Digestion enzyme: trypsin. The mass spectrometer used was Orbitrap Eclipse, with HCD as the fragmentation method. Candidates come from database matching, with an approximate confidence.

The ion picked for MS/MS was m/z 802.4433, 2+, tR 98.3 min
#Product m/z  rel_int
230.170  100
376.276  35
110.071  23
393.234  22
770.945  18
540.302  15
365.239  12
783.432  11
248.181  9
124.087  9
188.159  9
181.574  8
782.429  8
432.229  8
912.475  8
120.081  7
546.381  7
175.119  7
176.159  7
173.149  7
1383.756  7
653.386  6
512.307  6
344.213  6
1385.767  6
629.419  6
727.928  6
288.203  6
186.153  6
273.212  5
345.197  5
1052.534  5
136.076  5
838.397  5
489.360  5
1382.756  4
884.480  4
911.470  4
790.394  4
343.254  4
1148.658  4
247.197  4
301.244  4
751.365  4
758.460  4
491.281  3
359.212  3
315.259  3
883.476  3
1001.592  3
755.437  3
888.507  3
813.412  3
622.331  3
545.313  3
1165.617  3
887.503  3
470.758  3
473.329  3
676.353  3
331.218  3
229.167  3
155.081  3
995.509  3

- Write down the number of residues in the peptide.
  9 amino acid residues.

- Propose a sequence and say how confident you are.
  1. (+229.16)-YFLEEM(+15.99)GIK(+229.16) - 0.99

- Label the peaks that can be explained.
  230.170 -> tag ion | 376.276 -> y1 | 393.234 -> b1 | 540.302 -> b2 | 365.239 -> a1 | 782.429 -> b4 | 120.081 -> immonium F | 546.381 -> y3 | 653.386 -> b3 | 512.307 -> a2 | 629.419 -> y4-CH4SO | 136.076 -> immonium Y | 489.360 -> y2 | 911.470 -> b5 | 758.460 -> y5-CH4SO | 883.476 -> a5 | 888.507 -> y6-CH4SO M+1 | 887.503 -> y6-CH4SO